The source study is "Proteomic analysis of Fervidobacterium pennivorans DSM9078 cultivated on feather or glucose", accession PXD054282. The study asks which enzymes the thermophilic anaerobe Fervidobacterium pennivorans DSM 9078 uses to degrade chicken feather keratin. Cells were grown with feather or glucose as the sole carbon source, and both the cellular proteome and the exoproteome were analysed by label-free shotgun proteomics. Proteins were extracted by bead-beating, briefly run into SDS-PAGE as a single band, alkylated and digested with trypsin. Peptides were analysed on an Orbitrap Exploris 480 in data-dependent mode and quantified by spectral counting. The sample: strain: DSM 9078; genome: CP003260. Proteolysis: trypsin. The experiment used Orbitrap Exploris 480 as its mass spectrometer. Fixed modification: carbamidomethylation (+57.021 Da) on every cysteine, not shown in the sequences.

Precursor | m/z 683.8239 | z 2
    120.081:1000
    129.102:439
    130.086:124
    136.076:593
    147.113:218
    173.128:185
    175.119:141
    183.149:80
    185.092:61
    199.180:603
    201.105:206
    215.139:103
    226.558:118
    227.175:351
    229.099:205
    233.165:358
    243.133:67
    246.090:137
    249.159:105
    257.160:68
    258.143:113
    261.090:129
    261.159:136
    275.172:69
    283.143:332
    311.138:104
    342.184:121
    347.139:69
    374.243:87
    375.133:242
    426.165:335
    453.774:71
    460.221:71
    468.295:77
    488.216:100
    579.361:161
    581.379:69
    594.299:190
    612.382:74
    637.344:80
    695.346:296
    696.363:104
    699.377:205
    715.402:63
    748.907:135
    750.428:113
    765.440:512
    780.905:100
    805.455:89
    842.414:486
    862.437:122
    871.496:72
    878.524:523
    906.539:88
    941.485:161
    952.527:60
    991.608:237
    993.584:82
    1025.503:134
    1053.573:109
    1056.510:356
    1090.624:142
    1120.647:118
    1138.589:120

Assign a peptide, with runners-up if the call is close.
FYDVFTGGAFSR
Estimated confidence: 99%

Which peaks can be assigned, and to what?
y1 (175.119), y6 (594.299), y7 (695.346), y8 (842.414), y9 (941.485), y10 (1056.510), b2 (311.138), b3 (426.165), a2 (283.143), F immonium (120.081), Y immonium (136.076)